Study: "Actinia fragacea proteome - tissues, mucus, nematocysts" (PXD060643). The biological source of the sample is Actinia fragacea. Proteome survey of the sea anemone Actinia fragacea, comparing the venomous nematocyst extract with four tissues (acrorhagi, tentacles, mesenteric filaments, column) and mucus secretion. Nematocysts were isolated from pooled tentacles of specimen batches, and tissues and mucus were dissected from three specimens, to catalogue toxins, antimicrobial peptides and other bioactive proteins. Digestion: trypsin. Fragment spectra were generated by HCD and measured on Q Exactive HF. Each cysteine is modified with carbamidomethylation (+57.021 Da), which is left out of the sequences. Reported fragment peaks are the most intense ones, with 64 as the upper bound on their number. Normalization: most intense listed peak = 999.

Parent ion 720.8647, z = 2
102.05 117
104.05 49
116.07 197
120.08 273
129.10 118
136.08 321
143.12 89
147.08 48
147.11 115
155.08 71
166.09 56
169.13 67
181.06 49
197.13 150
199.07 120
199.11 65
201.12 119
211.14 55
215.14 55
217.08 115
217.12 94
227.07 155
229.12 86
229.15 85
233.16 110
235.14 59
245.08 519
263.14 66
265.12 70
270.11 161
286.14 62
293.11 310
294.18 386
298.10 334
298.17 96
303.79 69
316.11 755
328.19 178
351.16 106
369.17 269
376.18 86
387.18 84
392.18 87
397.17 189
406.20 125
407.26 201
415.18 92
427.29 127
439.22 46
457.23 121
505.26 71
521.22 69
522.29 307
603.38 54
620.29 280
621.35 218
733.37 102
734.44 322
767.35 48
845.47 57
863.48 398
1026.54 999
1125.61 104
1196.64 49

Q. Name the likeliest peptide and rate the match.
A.
  EDAVYEIVDIFK 0.99

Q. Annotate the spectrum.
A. y(8) (1026.54), b(3) (316.11), b(2) (245.08), y(7) (863.48), y(2) (294.18), b(3)-H2O (298.10), y(6) (734.44), immonium Y (136.08), internal YE (293.11), y(4) (522.29), immonium F (120.08), y(5) (621.35), y(3) (407.26), b(4)-H2O (397.17), internal IVD (328.19), b(2)-H2O (227.07), internal YEI (406.20), internal EIVD (457.23), internal DI-CO (201.12), y(1)-H2O (129.10), a(1) (102.05), a(2) (217.08), y(1) (147.11), y(9) (1125.61), b(4) (415.18), internal VYE (392.18), internal DI (229.12), internal DIF (376.18), a(4) (387.18), y(4)-NH3 (505.26), internal YE-CO (265.12), internal VY (263.14), internal DAV (286.14), internal VY-CO (235.14), y(7)-H2O (845.47), y(10) (1196.64)